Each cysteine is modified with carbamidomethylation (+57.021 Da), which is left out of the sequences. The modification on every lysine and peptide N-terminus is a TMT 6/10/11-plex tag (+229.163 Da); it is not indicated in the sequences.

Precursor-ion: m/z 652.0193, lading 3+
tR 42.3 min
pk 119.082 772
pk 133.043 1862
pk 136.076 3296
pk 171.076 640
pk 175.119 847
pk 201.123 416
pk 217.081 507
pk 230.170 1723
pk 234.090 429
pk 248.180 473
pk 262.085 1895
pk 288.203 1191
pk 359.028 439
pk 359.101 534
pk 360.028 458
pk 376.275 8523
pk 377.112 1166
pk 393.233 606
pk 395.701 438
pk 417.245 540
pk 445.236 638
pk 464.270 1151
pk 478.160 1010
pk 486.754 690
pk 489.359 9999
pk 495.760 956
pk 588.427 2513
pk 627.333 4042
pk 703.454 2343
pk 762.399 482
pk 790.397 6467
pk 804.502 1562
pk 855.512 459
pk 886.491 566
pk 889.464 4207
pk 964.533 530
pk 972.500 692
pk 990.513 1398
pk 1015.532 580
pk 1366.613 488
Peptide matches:
1. YAYYVTCTDVIK (very high)
Modified residues: only the fixed ones; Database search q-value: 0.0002; From protein: Glutamine--tRNA ligase (glnS, A0ABX6NML9); Location: 418-429; Species: Oceanidesulfovibrio marinus; Order taken from the database: none
Interpreted peaks:
489.36	y2
376.28	y1
790.40	b4
889.46	b5
627.33	b3
136.08	imm. Y
588.43	y3
703.45	y4
262.09	TC internal
133.04	imm. C(cam)
230.17	whole tag
804.50	y5
990.51	b6
377.11	CTD internal
464.27	b2
478.16	TCTD internal
972.50	b6-H2O
393.23	b1
359.10	CTD-H2O internal
964.53	y6
217.08	TD internal
1366.61	b9
762.40	a4
234.09	TC-CO internal
201.12	VT internal

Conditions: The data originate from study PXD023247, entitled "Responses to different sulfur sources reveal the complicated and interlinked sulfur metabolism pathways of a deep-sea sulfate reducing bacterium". Material from Oceanidesulfovibrio marinus was analysed. Recorded for this sample: run type: fraction series; strain: CS1; material: cells. Proteins were digested with trypsin. Instrument and fragmentation method: Q Exactive Plus, HCD.